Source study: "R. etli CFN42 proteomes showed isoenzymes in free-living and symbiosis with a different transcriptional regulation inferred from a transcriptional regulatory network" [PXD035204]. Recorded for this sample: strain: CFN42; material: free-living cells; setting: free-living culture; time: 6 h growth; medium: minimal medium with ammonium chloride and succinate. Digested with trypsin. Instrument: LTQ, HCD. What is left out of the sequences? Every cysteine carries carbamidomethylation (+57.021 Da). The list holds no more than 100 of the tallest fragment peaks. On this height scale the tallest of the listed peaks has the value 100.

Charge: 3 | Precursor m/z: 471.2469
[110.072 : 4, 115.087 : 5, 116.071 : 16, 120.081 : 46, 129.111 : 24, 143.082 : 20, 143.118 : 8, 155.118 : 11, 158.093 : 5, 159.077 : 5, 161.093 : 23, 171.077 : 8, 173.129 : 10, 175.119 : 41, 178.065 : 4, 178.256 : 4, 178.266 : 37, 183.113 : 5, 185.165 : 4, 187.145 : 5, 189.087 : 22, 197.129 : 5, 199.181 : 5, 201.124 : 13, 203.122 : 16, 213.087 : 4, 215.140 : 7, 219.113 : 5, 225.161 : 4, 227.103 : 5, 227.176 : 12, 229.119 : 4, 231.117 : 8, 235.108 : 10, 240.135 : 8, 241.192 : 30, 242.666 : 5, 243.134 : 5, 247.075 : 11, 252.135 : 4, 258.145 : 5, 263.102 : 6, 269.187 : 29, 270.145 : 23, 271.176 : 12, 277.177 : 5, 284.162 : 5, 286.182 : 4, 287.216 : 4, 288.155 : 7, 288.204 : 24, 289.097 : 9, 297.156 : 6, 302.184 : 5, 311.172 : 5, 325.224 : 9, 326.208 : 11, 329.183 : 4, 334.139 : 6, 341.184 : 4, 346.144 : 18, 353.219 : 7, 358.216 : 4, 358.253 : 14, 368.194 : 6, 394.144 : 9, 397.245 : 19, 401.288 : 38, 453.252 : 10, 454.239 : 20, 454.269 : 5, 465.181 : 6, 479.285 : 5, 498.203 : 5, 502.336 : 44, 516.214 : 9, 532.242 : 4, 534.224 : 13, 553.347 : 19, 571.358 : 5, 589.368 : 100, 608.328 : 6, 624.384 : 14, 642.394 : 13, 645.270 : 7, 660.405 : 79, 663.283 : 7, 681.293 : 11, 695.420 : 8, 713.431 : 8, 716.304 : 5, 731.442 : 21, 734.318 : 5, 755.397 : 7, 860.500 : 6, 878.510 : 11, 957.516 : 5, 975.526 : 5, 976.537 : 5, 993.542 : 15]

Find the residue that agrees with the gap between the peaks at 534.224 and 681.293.
Delta = 147.069; match: phenylalanine (F) (residue mass 147.068).

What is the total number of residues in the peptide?
13 residues in total.

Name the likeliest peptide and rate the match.
  STVMDFAASTLLR (confidence 99%)

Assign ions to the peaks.
175.12  y1
288.20  y2
401.29  y3
502.34  y4
589.37  y5
660.41  y6
731.44  y7
878.51  y8
993.54  y9
189.09  b2
288.16  b3
534.22  b5
681.29  b6
158.09  y1-NH3
271.18  y2-NH3
242.67  y4-H2O^2+
571.36  y5-H2O
286.18  y5-H2O^2+
642.39  y6-H2O
713.43  y7-H2O
860.50  y8-H2O
975.53  y9-H2O
171.08  b2-H2O
270.15  b3-H2O
516.21  b5-H2O
663.28  b6-H2O
734.32  b7-H2O
161.09  a2
115.09  internal-AA-CO
143.08  internal-AA
159.08  internal-AS
173.13  internal-TV-CO
183.11  internal-TV-H2O
187.15  internal-TL-CO
197.13  internal-TL-H2O
199.18  internal-LL-CO
201.12  internal-TV
203.12  internal-VM-CO
215.14  internal-TL
219.11  internal-FA
227.18  internal-LL
231.12  internal-VM
235.11  internal-DF-CO
247.08  internal-MD
263.10  internal-DF
334.14  internal-DFA
346.14  internal-VMD
394.14  internal-MDF
465.18  internal-MDFA
120.08  immonium F
976.54  y9-H2O isotope

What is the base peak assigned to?
At m/z 589.368 the ion is y5, which denotes the last 5 residues (STLLR), charge 1+.

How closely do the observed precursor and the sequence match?
Error +0.8 ppm vs. calculated m/z 471.2465.